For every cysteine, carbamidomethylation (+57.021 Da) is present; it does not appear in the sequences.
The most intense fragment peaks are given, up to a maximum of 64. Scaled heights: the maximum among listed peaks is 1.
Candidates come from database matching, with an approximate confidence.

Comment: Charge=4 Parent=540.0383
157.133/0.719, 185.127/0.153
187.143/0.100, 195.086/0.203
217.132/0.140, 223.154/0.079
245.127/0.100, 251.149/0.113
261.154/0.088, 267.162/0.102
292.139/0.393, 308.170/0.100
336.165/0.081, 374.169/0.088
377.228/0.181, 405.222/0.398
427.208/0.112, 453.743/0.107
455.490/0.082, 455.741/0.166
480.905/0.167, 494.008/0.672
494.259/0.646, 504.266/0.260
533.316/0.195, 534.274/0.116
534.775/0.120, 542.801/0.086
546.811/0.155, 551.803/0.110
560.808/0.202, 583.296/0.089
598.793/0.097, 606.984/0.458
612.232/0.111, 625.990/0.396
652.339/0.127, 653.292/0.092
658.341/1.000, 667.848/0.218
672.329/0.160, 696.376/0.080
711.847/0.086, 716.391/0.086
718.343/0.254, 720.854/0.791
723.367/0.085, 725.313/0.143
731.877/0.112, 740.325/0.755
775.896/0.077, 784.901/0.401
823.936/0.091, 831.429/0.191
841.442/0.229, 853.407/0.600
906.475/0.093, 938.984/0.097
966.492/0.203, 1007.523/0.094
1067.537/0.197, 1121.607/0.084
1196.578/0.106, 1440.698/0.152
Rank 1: no reliable match
Measured neutral mass: 2156.124 Da

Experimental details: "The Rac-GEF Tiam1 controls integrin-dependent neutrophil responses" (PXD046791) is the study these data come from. The sample was obtained from Mus musculus. The sample: material: neutrophils; treatment: fMLP; bait GST-Rac1-G15A; extract: GST-Rac1-G15A pull-down, high-pH reversed-phase fractions. The sample was digested using trypsin. Tandem mass spectra were obtained on Orbitrap Fusion Lumos by means of HCD fragmentation.